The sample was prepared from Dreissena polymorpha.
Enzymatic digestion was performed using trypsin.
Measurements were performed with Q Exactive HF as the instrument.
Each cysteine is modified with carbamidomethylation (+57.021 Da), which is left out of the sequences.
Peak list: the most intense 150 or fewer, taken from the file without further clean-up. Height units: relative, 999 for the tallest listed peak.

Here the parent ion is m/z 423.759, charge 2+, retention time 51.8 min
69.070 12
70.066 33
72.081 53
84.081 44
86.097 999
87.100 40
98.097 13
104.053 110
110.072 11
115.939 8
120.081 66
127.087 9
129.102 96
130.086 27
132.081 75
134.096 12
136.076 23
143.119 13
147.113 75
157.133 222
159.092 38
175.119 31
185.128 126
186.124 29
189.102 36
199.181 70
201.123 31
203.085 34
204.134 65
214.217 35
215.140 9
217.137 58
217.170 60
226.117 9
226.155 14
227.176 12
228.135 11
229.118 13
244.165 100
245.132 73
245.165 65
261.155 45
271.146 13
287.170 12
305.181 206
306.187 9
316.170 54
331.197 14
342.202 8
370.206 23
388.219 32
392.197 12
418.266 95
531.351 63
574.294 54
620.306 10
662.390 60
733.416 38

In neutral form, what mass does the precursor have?
Subtract 1.00728 from the m/z and multiply the result by 2: 845.503 Da.

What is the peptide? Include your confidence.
{"LAMLITGK": "99%"}

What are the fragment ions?
ion	m/z
immonium L/I	86.10
a2	157.13
y3	305.18
b2	185.13
immonium M	104.05
y1-H2O	129.10
y4	418.27
y1	147.11
int(ML)	245.13
int(LI-CO)	199.18
y2	204.13
y5	531.35
y6	662.39
int(ML-CO)	217.14
b3	316.17
immonium K-NH3	84.08
immonium L/I M+1	87.10
int(AM)	203.09
y4-NH3++	201.12
y2-H2O	186.12
y1-NH3	130.09
y3-H2O	287.17
int(LI)	227.18
y3 M+1	306.19
int(IT)	215.14

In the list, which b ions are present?
b2 and b3.

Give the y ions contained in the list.
y1, y2, y3, y4, y5 and y6.